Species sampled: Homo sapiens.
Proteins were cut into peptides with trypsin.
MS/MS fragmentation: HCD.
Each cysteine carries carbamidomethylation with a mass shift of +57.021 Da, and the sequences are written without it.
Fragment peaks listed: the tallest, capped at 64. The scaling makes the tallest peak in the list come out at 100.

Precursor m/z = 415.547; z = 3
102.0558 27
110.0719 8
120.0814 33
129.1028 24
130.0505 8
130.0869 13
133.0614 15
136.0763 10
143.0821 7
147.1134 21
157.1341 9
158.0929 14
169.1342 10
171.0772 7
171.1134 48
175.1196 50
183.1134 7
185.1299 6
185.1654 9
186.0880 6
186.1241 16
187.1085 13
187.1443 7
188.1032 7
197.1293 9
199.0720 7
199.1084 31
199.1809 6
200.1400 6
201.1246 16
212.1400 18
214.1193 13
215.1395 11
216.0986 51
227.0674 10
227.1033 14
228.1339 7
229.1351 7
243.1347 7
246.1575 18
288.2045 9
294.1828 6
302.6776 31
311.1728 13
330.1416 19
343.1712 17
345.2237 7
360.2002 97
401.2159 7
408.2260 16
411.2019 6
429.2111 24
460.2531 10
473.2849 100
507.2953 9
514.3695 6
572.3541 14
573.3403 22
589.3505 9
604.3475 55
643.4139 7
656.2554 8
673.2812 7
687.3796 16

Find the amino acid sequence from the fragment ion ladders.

Given a precursor m/z of 415.547 and a charge of 3+, the neutral mass equals 1243.619 Da.

With water plus a proton (19.018) as the starting point, the y ladder from the C-terminus reads:
y1 175.1196: +156.1018 = R
y2 246.1575: +71.0379 = A
y3 360.2002: +114.0427 = N
y4 473.2849: +113.0847 = L/I
y5 572.3541: +99.0692 = V
y6 687.3796: +115.0255 = D
Beyond the last y ion, up to the whole peptide (MH+): 557.25 = a gap (residues unknown)

The b series is read from the N-terminus and starts from a proton (1.007):
b2 216.0986: +215.0913 = a gap that could be N + T, or Q + S
b3 330.1416: +114.0430 = N
b4 429.2111: +99.0695 = V
b6 673.2812: +244.0701 = a gap that could be D + E, or M(+15.99) + P

Between the cleavages of b 429.2111 and y 687.3796, by the precursor mass: 129.04 = E

That gives [215.0913 Da]NVEDVLNAR; these steps do not settle the rest. Any L could be I.

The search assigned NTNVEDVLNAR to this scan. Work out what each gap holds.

Gap 215.0913 -> NT (215.091)
The peptide's calculated mass is 1243.616 Da.

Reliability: near certain
Matched peaks: 473.2849 [y4], 360.2002 [y3], 216.0986 [b2], 175.1196 [y1], 102.0558 [imm E], 429.2111 [b4], 330.1416 [b3], 246.1575 [y2], 343.1712 [y3-NH3], 687.3796 [y6], 186.1241 [internal-NV-CO], 158.0929 [y1-NH3], 572.3541 [y5], 214.1193 [internal-NV], 656.2554 [b6-NH3], 199.0720 [b2-NH3], 673.2812 [b6], 188.1032 [a2], 228.1339 [internal-LN], 401.2159 [a4], 186.0880 [internal-NA], 200.1400 [internal-LN-CO], 411.2019 [b4-H2O]